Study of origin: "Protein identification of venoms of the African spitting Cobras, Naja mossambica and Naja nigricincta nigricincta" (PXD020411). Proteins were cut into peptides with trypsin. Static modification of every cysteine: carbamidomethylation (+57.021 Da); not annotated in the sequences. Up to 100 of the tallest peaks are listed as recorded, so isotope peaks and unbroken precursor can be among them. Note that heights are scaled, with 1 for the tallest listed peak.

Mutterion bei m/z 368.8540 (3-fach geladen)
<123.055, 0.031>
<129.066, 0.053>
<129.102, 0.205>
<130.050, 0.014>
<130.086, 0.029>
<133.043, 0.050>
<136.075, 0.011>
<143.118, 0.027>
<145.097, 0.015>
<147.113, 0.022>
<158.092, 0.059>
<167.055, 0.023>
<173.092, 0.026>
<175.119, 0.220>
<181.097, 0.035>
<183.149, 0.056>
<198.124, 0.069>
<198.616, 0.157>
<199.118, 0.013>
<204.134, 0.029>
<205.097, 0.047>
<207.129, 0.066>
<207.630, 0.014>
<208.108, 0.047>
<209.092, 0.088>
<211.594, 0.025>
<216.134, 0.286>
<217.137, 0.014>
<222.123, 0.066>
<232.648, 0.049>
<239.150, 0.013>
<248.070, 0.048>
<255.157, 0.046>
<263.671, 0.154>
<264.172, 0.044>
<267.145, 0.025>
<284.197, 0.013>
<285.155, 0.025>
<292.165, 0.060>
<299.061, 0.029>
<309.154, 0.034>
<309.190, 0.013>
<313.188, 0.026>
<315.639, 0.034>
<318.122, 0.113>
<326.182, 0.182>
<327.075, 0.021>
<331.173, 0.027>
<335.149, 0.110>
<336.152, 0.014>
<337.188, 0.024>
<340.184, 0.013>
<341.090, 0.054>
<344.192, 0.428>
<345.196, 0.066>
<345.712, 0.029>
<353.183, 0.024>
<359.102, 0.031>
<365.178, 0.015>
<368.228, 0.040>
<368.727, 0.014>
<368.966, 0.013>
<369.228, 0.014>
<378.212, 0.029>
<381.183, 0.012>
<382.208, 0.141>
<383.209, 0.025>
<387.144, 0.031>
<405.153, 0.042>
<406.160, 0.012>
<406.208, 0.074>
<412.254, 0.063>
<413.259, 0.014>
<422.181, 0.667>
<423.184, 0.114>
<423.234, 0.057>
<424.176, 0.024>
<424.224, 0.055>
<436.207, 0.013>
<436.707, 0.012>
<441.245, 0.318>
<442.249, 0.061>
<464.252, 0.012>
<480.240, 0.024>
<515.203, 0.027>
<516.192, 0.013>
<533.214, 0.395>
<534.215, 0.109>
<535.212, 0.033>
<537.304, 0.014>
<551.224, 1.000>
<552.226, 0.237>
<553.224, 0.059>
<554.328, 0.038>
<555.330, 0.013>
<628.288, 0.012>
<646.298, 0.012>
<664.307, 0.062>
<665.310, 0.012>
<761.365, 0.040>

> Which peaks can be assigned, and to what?
175.119 y1 | 335.149 y2 | 422.181 y3 | 211.594 y3²⁺ | 551.224 y4 | 664.307 y5 | 761.365 y6 | 381.183 y6²⁺ | 216.134 b2 | 344.192 b3 | 441.245 b4 | 554.328 b5 | 158.092 y1-NH3 | 318.122 y2-NH3 | 405.153 y3-NH3 | 533.214 y4-H2O | 646.298 y5-H2O | 436.207 y7-H2O²⁺ | 198.124 b2-H2O | 326.182 b3-H2O | 423.234 b4-H2O | 537.304 b5-NH3 | 248.070 internal SC | 340.184 internal PLE | 133.043 Imm-C(cam) | 217.137 b2 M+1 | 336.152 y2 M+1 | 345.196 b3 M+1 | 406.160 y3-NH3 M+1 | 423.184 y3 M+1 | 436.707 y7-H2O²⁺ M+1 | 442.249 b4 M+1 | 534.215 y4-H2O M+1 | 552.226 y4 M+1 | 553.224 y4 M+2 | 555.330 b5 M+1 | 665.310 y5 M+1

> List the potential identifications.
SKQPLESCR [99%]

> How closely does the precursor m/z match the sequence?
Theory gives m/z 368.8537; the error is then +0.7 ppm.

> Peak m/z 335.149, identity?
The signal at m/z 335.149 is annotated y2: the last 2 residues (CR), charge 1+.

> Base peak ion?
The peak at m/z 551.224 is the ion y4, which here means the last 4 residues (ESCR), charge 1+.